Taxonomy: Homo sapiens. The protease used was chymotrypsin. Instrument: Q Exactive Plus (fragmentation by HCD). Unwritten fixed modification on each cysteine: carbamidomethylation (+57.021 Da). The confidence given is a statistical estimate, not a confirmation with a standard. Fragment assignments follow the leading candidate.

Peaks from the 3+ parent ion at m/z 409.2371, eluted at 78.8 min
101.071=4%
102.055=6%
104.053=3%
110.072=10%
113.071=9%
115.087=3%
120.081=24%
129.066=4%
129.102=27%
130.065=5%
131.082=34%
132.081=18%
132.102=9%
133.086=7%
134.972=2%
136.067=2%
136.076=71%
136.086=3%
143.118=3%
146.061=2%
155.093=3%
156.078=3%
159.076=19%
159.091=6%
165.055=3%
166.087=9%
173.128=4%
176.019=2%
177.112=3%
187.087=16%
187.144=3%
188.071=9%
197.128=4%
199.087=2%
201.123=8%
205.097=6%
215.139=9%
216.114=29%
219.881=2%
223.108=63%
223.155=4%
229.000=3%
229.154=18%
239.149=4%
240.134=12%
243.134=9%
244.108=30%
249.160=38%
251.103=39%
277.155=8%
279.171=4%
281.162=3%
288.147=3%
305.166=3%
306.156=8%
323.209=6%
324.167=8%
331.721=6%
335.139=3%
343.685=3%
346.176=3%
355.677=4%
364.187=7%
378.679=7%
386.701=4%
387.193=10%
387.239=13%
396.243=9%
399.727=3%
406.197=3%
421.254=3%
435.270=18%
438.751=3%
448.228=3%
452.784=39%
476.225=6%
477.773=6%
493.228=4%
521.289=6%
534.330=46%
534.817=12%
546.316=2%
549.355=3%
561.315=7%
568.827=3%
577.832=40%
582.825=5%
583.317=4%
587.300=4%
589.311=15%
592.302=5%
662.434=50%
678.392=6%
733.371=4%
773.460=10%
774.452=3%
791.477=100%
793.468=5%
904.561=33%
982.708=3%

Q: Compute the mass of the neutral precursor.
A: 1224.689 Da = 3 × (m/z − 1.00728).

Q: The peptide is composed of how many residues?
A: 10 residues.

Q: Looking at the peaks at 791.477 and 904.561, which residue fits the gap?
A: The difference is 113.084, which corresponds to leucine or isoleucine (L/I), residue mass 113.084.

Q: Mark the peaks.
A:
132.102  y1
279.171  y2
435.270  y3
662.434  y5
331.721  y5^2+
791.477  y6
396.243  y6^2+
904.561  y7
452.784  y7^2+
577.832  y9^2+
159.076  b2
323.209  y5-NH3^2+
773.460  y6-H2O
774.452  y6-NH3
387.239  y6-H2O^2+
568.827  y9-H2O^2+
131.082  a2
215.139  internal IE-CO
223.108  internal SY-CO
243.134  internal IE
249.160  internal YI-CO
251.103  internal SY
277.155  internal YI
346.176  internal SYI-H2O
364.187  internal SYI
406.197  internal YIE
493.228  internal SYIE
102.055  Imm-E
120.081  Imm-F
136.076  Imm-Y

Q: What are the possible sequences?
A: ASYIEKVRFL
ID confidence: 99%
Alternatives: none found

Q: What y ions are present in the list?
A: y1, y2, y3, y5, y6, y7 and y9.

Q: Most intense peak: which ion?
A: The peak at m/z 791.477 belongs to y6, i.e. the last 6 residues (EKVRFL), charge 1+.

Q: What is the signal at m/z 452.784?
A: Ion: y7^2+. m/z: 452.784. Corresponds to the last 7 residues (IEKVRFL), charge 2+.